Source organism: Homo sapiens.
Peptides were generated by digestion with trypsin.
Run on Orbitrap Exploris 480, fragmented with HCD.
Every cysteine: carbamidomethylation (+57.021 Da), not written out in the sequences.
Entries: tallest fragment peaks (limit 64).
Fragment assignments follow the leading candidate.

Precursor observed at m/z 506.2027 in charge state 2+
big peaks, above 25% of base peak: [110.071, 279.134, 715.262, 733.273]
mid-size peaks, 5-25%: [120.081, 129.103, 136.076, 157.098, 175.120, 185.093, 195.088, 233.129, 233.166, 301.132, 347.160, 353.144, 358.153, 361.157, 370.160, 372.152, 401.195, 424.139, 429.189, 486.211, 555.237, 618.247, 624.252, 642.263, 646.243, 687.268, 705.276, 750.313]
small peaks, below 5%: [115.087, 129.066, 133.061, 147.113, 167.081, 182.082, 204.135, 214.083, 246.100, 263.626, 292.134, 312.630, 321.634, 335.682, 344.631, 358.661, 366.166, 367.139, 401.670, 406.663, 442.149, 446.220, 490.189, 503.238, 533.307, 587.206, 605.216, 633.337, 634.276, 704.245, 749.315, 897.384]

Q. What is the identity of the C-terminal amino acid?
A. Tyrosine (Y).

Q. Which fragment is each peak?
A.
* 182.082 = y1 +Y
* 279.134 = y2 +P
* 366.166 = y3 +S
* 129.066 = b2 +GA
* 429.189 = b4 +YH
* 486.211 = b5 +G
* 646.243 = b6 +C
* 733.273 = b7 +S
* 367.139 = b7^2
* 715.262 = b7-H2O
* 406.663 = b8-H2O^2
* 401.195 = a4
* 618.247 = a6
* 705.276 = a7
* 157.098 = internal SP-CO
* 167.081 = internal SP-H2O
* 185.093 = internal SP
* 195.088 = internal HG
* 301.132 = internal YH
* 358.153 = internal YHG
* 442.149 = internal HGCS
* 110.071 = imm(H)
* 136.076 = imm(Y)

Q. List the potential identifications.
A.
- GAYHGCSPY - 0.99

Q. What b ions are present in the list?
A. b2, b4, b5, b6 and b7.